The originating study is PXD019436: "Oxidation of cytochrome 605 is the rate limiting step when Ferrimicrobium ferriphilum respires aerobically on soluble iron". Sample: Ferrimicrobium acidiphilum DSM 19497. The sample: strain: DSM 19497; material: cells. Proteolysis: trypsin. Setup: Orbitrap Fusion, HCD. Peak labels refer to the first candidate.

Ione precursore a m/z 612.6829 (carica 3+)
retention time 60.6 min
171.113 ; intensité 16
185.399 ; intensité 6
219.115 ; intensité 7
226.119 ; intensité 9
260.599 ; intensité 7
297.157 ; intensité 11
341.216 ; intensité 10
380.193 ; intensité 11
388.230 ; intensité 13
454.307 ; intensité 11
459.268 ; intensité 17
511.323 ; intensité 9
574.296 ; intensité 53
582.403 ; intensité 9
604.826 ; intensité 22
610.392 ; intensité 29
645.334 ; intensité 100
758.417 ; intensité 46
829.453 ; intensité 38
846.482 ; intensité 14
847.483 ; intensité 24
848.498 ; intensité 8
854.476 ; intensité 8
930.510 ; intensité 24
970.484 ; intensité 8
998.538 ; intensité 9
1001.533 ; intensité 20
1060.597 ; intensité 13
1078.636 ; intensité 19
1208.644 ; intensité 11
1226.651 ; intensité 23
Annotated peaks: b2 at 171.11, int. PQ at 226.12, int. PQA at 297.16, b4 at 341.22, y4 at 388.23, b5 at 454.31, y5 at 459.27, b6 at 511.32, y6 at 574.30, a7 at 582.40, y13-18(2+) at 604.83, b7 at 610.39, y7 at 645.33, y8 at 758.42, y9 at 829.45, y10 at 930.51, y11 at 1001.53, b12 at 1078.64, y13-18 at 1208.64, y13 at 1226.65
Candidate peptides:
1) AVLGLGVPQATAIADAAAAR, probability 0.99
Calculated monoisotopic mass: 1835.0265 Da
Error: +0.2 ppm
Share of listed intensity explained: 81%
Bond coverage: 13 of 19
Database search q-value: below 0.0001
Protein: Putative oxidoreductase (FEAC_05060, A0A0D8FWX2)
Protein's organism: Ferrimicrobium acidiphilum
Measured neutral mass: 1835.027 Da
Order not fixed by the main ion series: A1-V2, L3-G4, P8-Q9, A17-R20